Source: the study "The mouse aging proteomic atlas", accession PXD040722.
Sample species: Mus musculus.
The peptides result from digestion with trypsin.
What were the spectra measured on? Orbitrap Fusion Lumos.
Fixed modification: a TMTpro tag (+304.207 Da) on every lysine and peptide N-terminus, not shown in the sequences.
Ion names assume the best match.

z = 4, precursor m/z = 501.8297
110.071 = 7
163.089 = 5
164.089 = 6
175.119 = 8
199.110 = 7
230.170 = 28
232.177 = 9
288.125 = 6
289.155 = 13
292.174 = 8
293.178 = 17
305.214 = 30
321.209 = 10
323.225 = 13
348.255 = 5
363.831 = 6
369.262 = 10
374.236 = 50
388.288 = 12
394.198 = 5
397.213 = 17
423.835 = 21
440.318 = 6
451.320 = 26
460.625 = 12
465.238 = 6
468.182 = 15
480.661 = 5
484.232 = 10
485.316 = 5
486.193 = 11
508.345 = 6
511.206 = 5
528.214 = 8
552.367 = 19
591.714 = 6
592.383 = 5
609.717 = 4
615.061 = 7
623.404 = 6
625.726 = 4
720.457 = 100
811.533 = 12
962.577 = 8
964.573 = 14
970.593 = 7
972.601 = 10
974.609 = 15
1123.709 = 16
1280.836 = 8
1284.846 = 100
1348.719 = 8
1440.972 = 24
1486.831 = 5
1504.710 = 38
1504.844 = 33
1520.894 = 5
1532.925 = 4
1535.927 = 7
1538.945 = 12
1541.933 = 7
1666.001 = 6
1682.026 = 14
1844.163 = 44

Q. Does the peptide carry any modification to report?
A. No reportable modification.

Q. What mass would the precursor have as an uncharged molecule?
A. Neutral mass: 2003.290 Da; formula: (m/z − 1.00728) × 4.

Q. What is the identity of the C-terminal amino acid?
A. The residue is lysine (K).

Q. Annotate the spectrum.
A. 451.320 y1 +K, 552.367 y2 +T, 623.404 y3 +A, 720.457 y4 +P, 369.262 b1^2+ +K, 1284.846 b3 +KD, 305.214 intact tag

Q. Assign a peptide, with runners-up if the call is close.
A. KKDPATK
Probability correct: 98%
Lower-ranked matches: none

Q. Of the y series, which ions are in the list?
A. y1, y2, y3 and y4.

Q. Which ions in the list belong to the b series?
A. b1 and b3.